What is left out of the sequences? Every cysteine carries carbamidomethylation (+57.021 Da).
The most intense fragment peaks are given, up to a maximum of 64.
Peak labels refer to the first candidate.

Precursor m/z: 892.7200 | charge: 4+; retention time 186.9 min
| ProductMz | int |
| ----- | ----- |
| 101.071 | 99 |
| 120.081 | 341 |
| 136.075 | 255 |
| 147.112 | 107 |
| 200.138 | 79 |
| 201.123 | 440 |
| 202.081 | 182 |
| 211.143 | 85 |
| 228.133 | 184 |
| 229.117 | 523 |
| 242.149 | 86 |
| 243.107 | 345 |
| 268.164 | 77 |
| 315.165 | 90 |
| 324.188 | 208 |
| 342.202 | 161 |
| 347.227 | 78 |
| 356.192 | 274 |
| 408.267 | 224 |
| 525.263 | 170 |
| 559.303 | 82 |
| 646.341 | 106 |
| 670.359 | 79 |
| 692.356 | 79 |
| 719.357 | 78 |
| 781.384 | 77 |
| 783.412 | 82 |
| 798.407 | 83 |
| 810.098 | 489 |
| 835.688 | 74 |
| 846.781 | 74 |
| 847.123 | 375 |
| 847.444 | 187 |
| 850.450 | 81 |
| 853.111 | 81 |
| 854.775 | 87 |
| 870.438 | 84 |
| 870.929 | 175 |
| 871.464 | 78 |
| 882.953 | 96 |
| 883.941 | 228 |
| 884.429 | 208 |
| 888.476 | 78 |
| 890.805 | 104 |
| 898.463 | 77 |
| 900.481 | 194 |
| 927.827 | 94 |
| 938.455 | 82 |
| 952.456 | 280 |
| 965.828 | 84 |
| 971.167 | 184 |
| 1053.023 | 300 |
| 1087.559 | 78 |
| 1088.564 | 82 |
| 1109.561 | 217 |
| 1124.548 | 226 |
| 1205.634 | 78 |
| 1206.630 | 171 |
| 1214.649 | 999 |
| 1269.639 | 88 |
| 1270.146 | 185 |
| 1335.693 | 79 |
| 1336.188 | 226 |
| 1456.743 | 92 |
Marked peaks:
y1 +K: 147.112
y3 +SL: 347.227
y5 +PD: 559.303
y6 +S: 646.341
y7 +H: 783.412
y13^2: 692.356
y20^2: 1053.023
y21^2 +I: 1109.561
y23^2 +PL: 1214.649
y23^3: 810.098
y24^3 +Q[Deamidated]: 853.111
y25^2 +L: 1335.693
y25^3: 890.805
y27^2 +NQ: 1456.743
y31^4: 835.688
b2 +EV: 229.117
b3 +L: 342.202
b8: 898.463
y6-NH3^2: 315.165
y23-H2O^2: 1205.634
y24-H2O^2: 1270.146
b3-H2O: 324.188
b5-H2O: 525.263
a2: 201.123
p-NH3^4: 888.476
internal-NI-CO: 200.138
internal-SN: 202.081
internal-PL: 211.143
internal-NI: 228.133
internal-QL: 242.149
internal-NQ: 243.107
internal-INQ: 356.192
immonium Q: 101.071
y25^2 iso1: 1336.188
Matches:
1. EVLSNINQLQ[Deamidated]PLIATHADLLLNSASQHSPDSLK (0.30)
2. EVLSNIN[Deamidated]QLQPLIATHADLLLNSASQHSPDSLK (0.30)
3. EVLSNINQ[Deamidated]LQPLIATHADLLLNSASQHSPDSLK (0.15)
4. EVLSNINQLQPLIATHADLLLNSASQHSPDSLK at M+1 (0.10)
Source protein: Inositol polyphosphate 4-phosphatase type II (INPP4B, O15327) | Location: 412-444

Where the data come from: Sampled organism(s): Homo sapiens. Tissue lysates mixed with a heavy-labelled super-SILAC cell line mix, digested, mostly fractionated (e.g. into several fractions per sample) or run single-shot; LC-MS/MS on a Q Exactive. For digestion, trypsin was used. The data were collected using HCD fragmentation.